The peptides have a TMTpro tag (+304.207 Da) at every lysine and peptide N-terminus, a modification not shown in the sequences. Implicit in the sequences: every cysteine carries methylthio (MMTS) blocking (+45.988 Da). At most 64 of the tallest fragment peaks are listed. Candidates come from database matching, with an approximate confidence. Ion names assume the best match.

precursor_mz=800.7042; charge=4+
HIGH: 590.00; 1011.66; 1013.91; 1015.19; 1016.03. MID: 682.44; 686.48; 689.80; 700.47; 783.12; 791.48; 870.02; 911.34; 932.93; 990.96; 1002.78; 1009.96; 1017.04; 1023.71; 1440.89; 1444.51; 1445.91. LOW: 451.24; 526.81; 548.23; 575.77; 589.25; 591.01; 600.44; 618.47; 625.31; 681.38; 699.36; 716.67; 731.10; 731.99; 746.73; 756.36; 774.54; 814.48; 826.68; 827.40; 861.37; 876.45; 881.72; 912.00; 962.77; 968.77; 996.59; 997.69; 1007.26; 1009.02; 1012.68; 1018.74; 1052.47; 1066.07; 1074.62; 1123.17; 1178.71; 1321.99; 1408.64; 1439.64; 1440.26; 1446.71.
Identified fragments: 451.24: y1; 526.81: y7(2+); 590.00: b5(2+); 600.44: b3-18; 618.47: b3; 625.31: y3; 689.80: y10(2+); 783.12: y12(2+); 826.68: y13(2+); 827.40: y5; 870.02: y14(2+); 911.34: b12(2+) or b21-18(3+); 932.93: y21(3+); 996.59: b14(2+); 1002.78: y17-18(2+); 1011.66: y17(2+); 1052.47: y7; 1074.62: b15(2+); 1123.17: b16(2+)
Putative peptide: VTLQKPGESSGEGLRPQMASSK, 0.99
Chemical formula: C119[13C]21H238N32[15N]6O43S
Monoisotopic mass: 3198.7852 Da
Share of listed intensity explained: 32%
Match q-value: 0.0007
Source protein: Mediator of RNA polymerase II transcription subunit 1 (MED1, Q15648)
Location: 1408-1429
Organism: Homo sapiens
Precursor neutral mass: 3198.788 Da

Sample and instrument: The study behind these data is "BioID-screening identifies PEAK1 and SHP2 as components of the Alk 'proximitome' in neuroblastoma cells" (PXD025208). Organism(s): Homo sapiens. Sample details: strain: neuroblastoma cell line expressing inducible ALK-BirA*; material: cells; extract: streptavidin pull-down of biotinylated proteins. Enzymatic digestion was performed using trypsin. Acquisition details: instrument Orbitrap Fusion Lumos, fragmentation CID. The fragment scans are low resolution (about ±0.5 m/z).